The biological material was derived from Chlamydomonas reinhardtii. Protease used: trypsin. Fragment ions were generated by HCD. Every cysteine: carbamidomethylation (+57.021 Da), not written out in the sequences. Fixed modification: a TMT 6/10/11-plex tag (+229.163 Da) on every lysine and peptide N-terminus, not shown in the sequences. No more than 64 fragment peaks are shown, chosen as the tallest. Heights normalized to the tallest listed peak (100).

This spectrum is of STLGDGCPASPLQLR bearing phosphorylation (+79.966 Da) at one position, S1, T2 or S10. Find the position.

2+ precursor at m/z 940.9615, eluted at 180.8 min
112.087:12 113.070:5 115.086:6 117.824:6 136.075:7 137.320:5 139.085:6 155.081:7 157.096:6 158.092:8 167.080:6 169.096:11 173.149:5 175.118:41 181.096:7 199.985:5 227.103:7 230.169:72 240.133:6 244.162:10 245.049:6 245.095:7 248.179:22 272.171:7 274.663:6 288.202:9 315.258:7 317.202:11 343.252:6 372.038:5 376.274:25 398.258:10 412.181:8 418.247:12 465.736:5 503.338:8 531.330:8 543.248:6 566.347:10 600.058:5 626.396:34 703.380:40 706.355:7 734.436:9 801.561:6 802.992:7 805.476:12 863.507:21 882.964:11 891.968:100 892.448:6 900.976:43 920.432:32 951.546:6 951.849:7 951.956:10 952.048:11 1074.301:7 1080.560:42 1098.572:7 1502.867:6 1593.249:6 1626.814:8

Site = S10; peptide = STLGDGCPAS[Phospho]PLQLR. Checked against b(2) at 418.247, b(5) at 703.380 and b(7) at 920.432: S10 fits, no fit for T2. A modification at S10 accounts for b(2) at 418.247, b(5) at 703.380 and b(7) at 920.432, whereas one at S1 does not.

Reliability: 99%
Peaks accounted for: y(1) at 175.12, y(2) at 288.20, y(5) at 626.40, b(1) at 317.20, b(2) at 418.25, b(3) at 531.33, b(5) at 703.38, b(7) at 920.43, y(1)-NH3 at 158.09, y(8)-H3PO4 at 863.51, y(10)-H3PO4 at 1080.56, a(3) at 503.34, parent-H3PO4++ at 891.97, int PA at 169.10, immonium R-NH3 at 112.09, intact tag at 230.17